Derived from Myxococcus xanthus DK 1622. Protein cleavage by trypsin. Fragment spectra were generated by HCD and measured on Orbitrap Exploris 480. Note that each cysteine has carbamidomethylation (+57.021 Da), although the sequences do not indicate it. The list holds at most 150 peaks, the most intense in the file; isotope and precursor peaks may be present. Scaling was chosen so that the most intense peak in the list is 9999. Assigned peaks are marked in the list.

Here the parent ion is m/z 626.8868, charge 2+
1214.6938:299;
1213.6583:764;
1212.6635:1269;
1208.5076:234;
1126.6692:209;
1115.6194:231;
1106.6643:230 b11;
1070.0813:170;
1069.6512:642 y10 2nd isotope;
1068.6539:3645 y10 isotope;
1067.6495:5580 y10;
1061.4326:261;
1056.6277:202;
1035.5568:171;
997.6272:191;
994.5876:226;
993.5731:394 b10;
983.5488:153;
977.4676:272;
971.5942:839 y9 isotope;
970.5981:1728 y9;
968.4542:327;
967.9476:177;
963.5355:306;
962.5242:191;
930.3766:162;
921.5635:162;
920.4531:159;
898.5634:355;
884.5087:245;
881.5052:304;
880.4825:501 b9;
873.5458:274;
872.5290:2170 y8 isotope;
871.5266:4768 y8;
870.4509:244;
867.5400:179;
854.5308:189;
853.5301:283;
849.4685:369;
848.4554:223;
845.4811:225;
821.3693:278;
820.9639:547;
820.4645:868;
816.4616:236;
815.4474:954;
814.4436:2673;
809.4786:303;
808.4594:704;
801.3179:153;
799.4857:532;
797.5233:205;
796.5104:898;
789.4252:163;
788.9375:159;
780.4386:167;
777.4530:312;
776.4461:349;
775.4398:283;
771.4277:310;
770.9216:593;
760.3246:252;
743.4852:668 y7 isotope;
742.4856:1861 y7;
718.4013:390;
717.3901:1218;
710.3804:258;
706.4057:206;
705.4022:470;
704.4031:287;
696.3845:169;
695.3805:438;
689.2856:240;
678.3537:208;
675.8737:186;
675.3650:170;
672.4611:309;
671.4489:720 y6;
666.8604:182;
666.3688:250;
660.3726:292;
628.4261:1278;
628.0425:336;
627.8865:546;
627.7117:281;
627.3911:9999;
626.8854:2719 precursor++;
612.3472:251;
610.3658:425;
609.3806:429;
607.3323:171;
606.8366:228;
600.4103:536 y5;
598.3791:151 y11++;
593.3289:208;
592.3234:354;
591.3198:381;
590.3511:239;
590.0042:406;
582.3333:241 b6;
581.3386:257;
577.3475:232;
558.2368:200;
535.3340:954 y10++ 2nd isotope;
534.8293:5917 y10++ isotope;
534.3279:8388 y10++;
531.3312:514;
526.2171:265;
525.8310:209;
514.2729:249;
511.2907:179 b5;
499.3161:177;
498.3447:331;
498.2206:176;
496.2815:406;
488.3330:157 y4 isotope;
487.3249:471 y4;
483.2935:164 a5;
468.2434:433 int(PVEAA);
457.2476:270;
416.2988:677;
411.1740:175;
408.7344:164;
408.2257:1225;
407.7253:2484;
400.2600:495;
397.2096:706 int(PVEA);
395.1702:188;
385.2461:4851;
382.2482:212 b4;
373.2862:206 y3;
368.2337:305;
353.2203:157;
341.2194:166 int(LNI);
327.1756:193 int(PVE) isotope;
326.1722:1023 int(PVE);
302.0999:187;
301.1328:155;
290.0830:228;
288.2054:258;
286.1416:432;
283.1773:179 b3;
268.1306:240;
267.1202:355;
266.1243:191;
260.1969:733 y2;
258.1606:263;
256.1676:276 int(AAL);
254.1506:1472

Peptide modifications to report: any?
No, there is none to report.

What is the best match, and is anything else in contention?
GKPVEAALNILK
Confidence in the match: very strong, 99%
Further peaks fit a co-eluting peptide: AYMEGAHYANGEFIQVHPTSIPGEDKLR, 5+, precursor 626.91. Ions: y2 288.21, y3 416.30, y4 531.33, y5 660.37, y6 717.39, y7 814.44, y11 1212.66